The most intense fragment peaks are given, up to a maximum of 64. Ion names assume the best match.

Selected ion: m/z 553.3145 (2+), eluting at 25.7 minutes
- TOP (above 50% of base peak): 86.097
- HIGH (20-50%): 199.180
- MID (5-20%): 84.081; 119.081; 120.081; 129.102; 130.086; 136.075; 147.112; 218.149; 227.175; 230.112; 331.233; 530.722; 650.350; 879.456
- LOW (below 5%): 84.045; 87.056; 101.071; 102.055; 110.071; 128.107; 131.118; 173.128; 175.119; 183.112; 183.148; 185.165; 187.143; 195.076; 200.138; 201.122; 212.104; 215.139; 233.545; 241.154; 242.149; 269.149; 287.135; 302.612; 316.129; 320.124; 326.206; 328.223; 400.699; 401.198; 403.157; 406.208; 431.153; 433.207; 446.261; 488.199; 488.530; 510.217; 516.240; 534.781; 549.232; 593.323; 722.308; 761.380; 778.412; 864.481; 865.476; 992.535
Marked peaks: 147.112 is y1 +K, 218.149 is y2 +A, 331.233 is y3 +I, 446.261 is y4 +D, 593.323 is y5 +F, 650.350 is y6 +G, 778.412 is y7 +Q, 879.456 is y8 +T, 992.535 is y9 +I, 227.175 is b2 +II, 328.223 is b3 +T, 129.102 is y1-18, 130.086 is y1-17, 200.138 is y2-18, 201.122 is y2-17, 761.380 is y7-17, 199.180 is a2, 187.143 is int IT-28, 212.104 is int TQ-18, 215.139 is int IT, 230.112 is int TQ, 287.135 is int TQG, 320.124 is int GFD, 433.207 is int GFDI, 84.045 is immonium Q-17, 84.081 is immonium K-17, 86.097 is immonium L/I, 101.071 is immonium Q, 120.081 is immonium F
Suggested sequence: IITQGFDIAK, probability 99%
Precursor error: -3.1 ppm | Matched intensity: 74% | Bond coverage: 9 of 9 | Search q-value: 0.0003 | From protein: T-complex protein 1 subunit zeta (PF3D7_0608700, C6KST5) | Residues: 118-127 | Protein's organism: Plasmodium falciparum | Neutral mass: 1104.614 Da | Order not fixed by the main ion series: none

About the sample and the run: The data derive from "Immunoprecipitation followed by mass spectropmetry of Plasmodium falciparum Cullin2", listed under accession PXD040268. In terms of species, the sample is from Plasmodium falciparum 3D7. Sample details: material: asexual blood-stage parasites (saponin-isolated); genotype: PfCullin-2-cDDHA knock-in (HA-tagged); treatment: bait PfCullin-2-HA; extract: anti-HA immunoprecipitate. The peptides come from proteins digested with trypsin. Acquired on Q Exactive HF with HCD.